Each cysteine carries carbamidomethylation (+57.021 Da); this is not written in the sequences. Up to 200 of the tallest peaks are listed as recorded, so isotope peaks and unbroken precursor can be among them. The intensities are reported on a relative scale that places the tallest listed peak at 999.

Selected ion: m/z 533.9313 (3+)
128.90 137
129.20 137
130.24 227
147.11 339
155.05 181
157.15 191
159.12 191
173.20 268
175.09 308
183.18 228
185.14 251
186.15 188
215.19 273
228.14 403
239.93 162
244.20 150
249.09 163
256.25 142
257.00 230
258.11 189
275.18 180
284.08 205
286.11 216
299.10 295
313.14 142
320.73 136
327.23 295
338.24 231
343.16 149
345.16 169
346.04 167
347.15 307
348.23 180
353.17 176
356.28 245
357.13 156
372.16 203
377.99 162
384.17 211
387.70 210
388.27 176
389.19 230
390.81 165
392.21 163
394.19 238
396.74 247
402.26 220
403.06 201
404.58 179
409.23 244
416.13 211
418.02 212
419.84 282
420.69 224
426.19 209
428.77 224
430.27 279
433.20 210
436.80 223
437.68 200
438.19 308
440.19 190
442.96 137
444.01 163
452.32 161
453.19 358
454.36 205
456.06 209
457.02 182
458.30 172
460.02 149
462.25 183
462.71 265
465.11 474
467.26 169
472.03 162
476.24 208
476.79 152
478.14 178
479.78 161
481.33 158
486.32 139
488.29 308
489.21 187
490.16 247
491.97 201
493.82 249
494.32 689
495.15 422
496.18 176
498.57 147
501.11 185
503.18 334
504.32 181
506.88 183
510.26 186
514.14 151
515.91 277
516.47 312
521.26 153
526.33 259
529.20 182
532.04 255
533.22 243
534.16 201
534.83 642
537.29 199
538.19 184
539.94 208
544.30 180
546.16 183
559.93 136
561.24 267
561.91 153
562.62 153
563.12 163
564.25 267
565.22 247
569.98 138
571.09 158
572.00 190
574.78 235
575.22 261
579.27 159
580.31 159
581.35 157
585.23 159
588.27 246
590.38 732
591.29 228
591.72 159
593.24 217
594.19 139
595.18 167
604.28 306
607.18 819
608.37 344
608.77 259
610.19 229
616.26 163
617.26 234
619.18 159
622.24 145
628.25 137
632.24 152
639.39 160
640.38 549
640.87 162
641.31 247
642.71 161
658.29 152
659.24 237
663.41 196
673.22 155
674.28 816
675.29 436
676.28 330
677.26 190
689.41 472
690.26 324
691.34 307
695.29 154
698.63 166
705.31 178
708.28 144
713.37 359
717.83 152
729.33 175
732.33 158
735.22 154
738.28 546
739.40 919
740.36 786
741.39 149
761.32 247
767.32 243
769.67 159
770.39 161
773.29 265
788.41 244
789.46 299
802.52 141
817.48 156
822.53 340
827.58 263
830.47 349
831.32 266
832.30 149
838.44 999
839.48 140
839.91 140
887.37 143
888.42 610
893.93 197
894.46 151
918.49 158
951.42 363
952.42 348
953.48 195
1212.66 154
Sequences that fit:
1. ASDNM(ox)NLVVHDLQK (90%)
Modifications: oxidation on M5
Elemental formula: C66H110N20O24S
Monoisotopic mass: 1598.7723 Da
Precursor error: -0.1 ppm
Bond coverage: 9 of 13
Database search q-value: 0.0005
From protein: Dynamin N-terminal domain-containing protein (Tery_1897, Q114C2)
Position in protein: 629-642
Neutral mass: 1598.772 Da
Order not fixed by the main ion series: A1-S2, D3-N6
Peak annotations: 147.11 is y1 | 159.12 is b2 | 275.18 is y2 | 388.27 is y3 | 419.84 is y7++ | 503.18 is y4 | 607.18 is y10++ or b11++ | 640.38 is y5 | 663.41 is b12++ | 739.40 is y6 | 838.44 is y7 | 839.48 is y7 13C | 951.42 is y8 | 1212.66 is y10 or b11

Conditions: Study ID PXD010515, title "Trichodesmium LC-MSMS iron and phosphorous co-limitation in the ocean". The biological material was derived from Trichodesmium erythraeum IMS101. Protease for the digest: trypsin. Tandem mass spectra were obtained on Orbitrap Fusion. Fragment masses are of low resolution, good to about 0.5 m/z.